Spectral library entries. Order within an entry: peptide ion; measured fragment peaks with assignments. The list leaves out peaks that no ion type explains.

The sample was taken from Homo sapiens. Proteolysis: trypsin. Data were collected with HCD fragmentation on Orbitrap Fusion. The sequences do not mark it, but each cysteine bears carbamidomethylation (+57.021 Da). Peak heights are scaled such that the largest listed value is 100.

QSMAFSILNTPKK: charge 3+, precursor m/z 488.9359
120.080: 100.0 = imm. F
129.102: 45.7 = y1-H2O
130.086: 15.4 = y1-NH3
147.112: 38.6 = y1
216.097: 11.1 = b2
330.111: 29.6 = b3-NH3
350.721: 13.1 = y6++
372.260: 40.8 = y3
400.164: 12.5 = b4-H2O
401.149: 15.3 = b4-NH3
473.307: 20.6 = y4
482.927: 12.5 = precursor-H2O+++
524.313: 21.1 = y9++
559.832: 12.3 = y10++
587.350: 55.5 = y5
634.264: 24.0 = b6-H2O
700.433: 92.7 = y6
747.347: 12.9 = b7-H2O
813.516: 28.0 = y7
900.548: 36.1 = y8
Confidence: high

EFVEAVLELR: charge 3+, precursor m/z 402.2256
120.080: 10.5 = imm. F
158.092: 5.7 = y1-NH3
175.118: 17.9 = y1
201.087: 6.3 = int EA
201.123: 4.7 = int VE-CO
215.138: 7.7 = int LE-CO
229.117: 16.8 = int VE
243.133: 6.5 = int LE
249.122: 8.6 = a2
259.107: 3.8 = b2-H2O
265.667: 5.5 = y4++
271.176: 8.1 = y2-NH3
277.117: 16.2 = b2
288.202: 52.5 = y2
300.154: 17.9 = int VEA
358.175: 22.8 = b3-H2O
376.185: 10.9 = b3
399.234: 7.6 = y3-H2O
417.244: 67.4 = y3
447.222: 8.1 = int FVEA
487.216: 10.8 = b4-H2O
505.227: 8.1 = b4
512.320: 5.3 = y4-H2O
530.328: 100.0 = y4
576.263: 11.1 = b5
629.396: 7.9 = y5
700.433: 5.1 = y6
Confidence: high